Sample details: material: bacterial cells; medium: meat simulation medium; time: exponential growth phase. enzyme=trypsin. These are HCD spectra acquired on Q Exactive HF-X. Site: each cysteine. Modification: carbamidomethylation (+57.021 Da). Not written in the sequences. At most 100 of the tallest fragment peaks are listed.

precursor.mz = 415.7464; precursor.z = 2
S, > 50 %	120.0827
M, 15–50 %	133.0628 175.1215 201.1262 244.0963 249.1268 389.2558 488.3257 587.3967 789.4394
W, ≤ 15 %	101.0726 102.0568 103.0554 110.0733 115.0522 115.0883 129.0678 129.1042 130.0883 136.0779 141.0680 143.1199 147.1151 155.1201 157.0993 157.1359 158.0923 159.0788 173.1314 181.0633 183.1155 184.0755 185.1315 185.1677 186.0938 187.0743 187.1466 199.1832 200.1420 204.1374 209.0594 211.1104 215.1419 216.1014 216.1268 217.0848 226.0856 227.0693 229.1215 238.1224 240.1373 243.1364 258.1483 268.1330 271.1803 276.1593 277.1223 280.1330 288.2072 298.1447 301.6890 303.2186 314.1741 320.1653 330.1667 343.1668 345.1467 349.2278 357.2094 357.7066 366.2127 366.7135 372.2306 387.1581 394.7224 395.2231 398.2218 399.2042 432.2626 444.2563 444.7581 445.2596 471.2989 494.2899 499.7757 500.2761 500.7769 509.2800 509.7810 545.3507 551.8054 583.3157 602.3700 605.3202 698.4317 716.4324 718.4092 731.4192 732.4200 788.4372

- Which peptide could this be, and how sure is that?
  DQVVTLR (prob. 0.99)

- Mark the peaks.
  y1 = 175.1215, y2 = 288.2072, y3 = 389.2558, y4 = 488.3257, y5 = 587.3967, b2 = 244.0963, b3 = 343.1668, y1-NH3 = 158.0923, y2-NH3 = 271.1803, y3-NH3 = 372.2306, y4-NH3 = 471.2989, y6-NH3 = 698.4317, y6-H2O²⁺ = 349.2278, b2-H2O = 226.0856, b2-NH3 = 227.0693, a2 = 216.1014, immonium Q = 101.0726

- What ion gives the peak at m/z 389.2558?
  The ion y3 gives the peak at m/z 389.2558; it corresponds to the last 3 residues (TLR), charge 1+.

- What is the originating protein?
  RND transporter (CKN69_05950, A0A5F0MF32, Carnobacterium divergens), residues 149 to 155; it is shared, with other genes numbering 1.

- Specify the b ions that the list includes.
  b2 and b3.